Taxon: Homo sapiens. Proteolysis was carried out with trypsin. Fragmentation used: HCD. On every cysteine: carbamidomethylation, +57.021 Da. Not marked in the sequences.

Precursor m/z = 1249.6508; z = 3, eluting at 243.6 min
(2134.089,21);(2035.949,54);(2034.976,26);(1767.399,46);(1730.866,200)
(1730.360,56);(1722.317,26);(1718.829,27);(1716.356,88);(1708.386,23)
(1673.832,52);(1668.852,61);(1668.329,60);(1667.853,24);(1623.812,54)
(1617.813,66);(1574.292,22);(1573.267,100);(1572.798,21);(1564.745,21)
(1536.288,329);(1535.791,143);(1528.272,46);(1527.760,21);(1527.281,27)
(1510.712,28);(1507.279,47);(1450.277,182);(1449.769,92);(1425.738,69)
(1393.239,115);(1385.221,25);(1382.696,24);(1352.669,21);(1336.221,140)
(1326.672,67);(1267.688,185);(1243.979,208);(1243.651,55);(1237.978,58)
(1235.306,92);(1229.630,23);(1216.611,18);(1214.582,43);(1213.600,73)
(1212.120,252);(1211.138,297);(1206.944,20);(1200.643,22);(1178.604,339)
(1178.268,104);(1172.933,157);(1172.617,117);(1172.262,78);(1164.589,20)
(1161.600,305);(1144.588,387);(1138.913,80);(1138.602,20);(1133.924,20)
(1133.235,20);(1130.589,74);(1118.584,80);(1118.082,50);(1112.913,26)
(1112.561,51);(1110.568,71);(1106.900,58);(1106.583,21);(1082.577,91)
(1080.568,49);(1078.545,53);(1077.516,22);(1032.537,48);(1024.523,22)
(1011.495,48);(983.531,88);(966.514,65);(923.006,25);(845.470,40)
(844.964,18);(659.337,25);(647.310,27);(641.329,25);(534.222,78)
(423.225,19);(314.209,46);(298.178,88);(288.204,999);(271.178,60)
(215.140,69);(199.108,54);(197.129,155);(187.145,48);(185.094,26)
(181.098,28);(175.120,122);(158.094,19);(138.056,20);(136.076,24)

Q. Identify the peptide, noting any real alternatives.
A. LTTPTYGDLNHLVSATMSGVTTSLRFPGQLNADLR
Confidence: very high

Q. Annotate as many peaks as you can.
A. 175.120 [y1]; 288.204 [y2]; 983.531 [y9]; 1130.589 [y10]; 844.964 [y15^2+]; 923.006 [y17^2+]; 966.514 [y18^2+]; 1082.577 [y20^2+]; 1118.082 [y21^2+]; 1161.600 [y22^2+]; 1211.138 [y23^2+]; 1267.688 [y24^2+]; 1336.221 [y25^2+]; 1393.239 [y26^2+]; 1449.769 [y27^2+]; 1507.279 [y28^2+]; 1535.791 [y29^2+]; 1667.853 [y31^2+]; 1716.356 [y32^2+]; 1144.588 [y32^3+]; 1178.268 [y33^3+]; 215.140 [b2]; 1213.600 [b11]; 1326.672 [b12]; 1425.738 [b13]; 1382.696 [b26^2+]; 1730.360 [b33^2+]; 158.094 [y1-NH3]; 271.178 [y2-NH3]; 1527.281 [y29-NH3^2+]; 197.129 [b2-H2O]; 298.178 [b3-H2O]; 659.337 [b6-H2O]; 187.145 [a2]; 1243.651 [precursor-H2O^3+]; 1243.979 [precursor-NH3^3+]; 181.098 [internal-TP-H2O]; 199.108 [internal-TP]; 534.222 [internal-PTYGD]; 136.076 [imm(Y)]; 1118.584 [y21^2+ M+1]; 1178.604 [y33^3+ M+1]; 1450.277 [y27^2+ M+1]; 1536.288 [y29^2+ M+1]; 1730.866 [b33^2+ M+1]